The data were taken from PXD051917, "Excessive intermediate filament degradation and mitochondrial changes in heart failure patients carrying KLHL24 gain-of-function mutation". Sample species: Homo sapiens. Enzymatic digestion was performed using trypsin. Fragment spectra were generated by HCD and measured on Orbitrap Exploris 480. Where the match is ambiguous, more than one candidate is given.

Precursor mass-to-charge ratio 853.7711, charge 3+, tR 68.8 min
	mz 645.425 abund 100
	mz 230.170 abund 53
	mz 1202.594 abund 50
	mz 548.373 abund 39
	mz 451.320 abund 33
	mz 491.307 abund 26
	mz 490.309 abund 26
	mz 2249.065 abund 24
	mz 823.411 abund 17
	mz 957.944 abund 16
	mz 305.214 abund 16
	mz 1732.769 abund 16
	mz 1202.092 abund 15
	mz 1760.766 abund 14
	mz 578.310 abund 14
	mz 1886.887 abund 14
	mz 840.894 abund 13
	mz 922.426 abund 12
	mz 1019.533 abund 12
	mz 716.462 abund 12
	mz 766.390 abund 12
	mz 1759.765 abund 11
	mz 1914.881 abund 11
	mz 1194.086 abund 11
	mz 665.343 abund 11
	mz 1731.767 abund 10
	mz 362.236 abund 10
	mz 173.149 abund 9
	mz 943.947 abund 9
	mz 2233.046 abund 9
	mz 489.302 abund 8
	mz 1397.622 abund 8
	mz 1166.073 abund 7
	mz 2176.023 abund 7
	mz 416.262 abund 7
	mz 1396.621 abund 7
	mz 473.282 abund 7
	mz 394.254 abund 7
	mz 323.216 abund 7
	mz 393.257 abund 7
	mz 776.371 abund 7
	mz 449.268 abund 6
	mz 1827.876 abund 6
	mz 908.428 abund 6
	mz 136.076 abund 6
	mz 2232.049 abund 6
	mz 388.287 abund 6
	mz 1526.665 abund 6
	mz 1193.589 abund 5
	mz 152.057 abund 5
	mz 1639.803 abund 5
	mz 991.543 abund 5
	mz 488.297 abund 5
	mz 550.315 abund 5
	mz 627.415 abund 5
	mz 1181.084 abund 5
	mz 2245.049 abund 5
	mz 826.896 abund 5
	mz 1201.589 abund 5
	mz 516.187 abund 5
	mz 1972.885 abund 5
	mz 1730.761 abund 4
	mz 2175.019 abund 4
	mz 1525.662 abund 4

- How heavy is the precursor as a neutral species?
  The m/z less the proton mass (1.00728), all multiplied by 3, is 2558.291 Da.

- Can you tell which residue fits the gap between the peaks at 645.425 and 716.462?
  It works out to 71.037, which fits alanine (A) (residue mass 71.037).

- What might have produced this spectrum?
  (tmtpro)-GSESTGPVTC(cam)RDEYAPPK(tmtpro) [confident]

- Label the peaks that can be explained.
  136.076 (Imm-Y), 305.214 (intact tag), 323.216 (y3^2+), 362.236 (b1), 449.268 (b2), 451.320 (y1), 548.373 (y2), 550.315 (a3), 578.310 (b3), 627.415 (y3-H2O), 645.425 (y3), 665.343 (b4), 716.462 (y4), 766.390 (b5), 776.371 (b12^2+), 823.411 (b6), 840.894 (b13^2+), 922.426 (b14^2+), 957.944 (b15^2+), 991.543 (y6-NH3), 1019.533 (b8), 1886.887 (a15), 1914.881 (b15)

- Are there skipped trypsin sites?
  Number missed: 1, directly after R11.

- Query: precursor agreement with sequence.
  The theoretical value, m/z 853.7717, yields a relative error of -0.7 ppm.

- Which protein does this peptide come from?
  Titin (TTN, Q8WZ42), residues 29955 to 29972.